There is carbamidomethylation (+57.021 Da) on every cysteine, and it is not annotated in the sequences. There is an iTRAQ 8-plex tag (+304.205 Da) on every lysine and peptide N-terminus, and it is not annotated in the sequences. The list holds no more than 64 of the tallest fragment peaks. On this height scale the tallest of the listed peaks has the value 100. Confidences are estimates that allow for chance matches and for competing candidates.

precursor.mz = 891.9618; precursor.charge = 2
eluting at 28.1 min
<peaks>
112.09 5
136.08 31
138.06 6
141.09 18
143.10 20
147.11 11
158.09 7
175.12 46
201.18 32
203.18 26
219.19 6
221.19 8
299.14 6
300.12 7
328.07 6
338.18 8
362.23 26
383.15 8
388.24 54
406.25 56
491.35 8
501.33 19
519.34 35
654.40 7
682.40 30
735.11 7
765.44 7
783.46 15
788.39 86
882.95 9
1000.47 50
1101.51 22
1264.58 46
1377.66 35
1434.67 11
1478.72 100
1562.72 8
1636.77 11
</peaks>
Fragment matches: [(175.12, "y1"), (338.18, "y2"), (788.39, "y6"), (1000.47, "y8"), (1101.51, "y9"), (1264.58, "y10"), (1377.66, "y11"), (406.25, "b1"), (519.34, "b2"), (682.40, "b3"), (783.46, "b4"), (158.09, "y1-17"), (501.33, "b2-18"), (765.44, "b4-18"), (491.35, "a2"), (654.40, "a3"), (882.95, "p-18^2+"), (300.12, "int. PDS"), (112.09, "immonium R-17"), (136.08, "immonium Y")]
Peptide call: TIYTPDSTVYYR (0.99)
Mods: only the fixed ones | Calculated mass: 1781.9143 Da | Bond coverage: 7 of 11 | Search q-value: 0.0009 | Precursor neutral mass: 1781.909 Da | Order taken from the database: P5-D6, S7-Y10

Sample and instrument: The digesting enzyme was trypsin. Acquired on Q Exactive.